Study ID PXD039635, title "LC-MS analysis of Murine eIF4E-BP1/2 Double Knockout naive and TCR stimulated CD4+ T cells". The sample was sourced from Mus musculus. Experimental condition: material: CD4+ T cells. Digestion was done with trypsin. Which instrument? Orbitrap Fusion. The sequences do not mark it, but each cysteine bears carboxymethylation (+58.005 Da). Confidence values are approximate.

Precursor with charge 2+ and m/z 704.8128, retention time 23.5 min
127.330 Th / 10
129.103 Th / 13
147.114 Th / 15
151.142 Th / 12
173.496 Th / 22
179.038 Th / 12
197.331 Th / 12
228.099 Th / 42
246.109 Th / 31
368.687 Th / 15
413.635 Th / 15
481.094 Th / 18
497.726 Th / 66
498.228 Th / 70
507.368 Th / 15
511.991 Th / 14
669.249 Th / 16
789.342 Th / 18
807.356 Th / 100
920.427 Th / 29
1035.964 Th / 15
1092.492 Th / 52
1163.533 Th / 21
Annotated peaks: y1-H2O = 129.103 | y1 = 147.114 | b3-H2O = 228.099 | b3 = 246.109 | y9-H2O = 789.342 | y9 = 807.356 | y10 = 920.427 | y12 = 1092.492 | y13 = 1163.533
Rank 1: SSAAGDIGEADGSSGK - highly likely
Formula: C54H89N17O27
Error: -0.2 ppm
Matched intensity: 51%
Backbone bonds with an ion: 5 of 15
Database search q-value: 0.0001
Protein: Bromodomain-containing protein 8 (Brd8, Q8R3B7)
Location: 623-638
Species: Mus musculus
Residues whose order the peaks leave open: S1-A3, G5-D6, G8-G15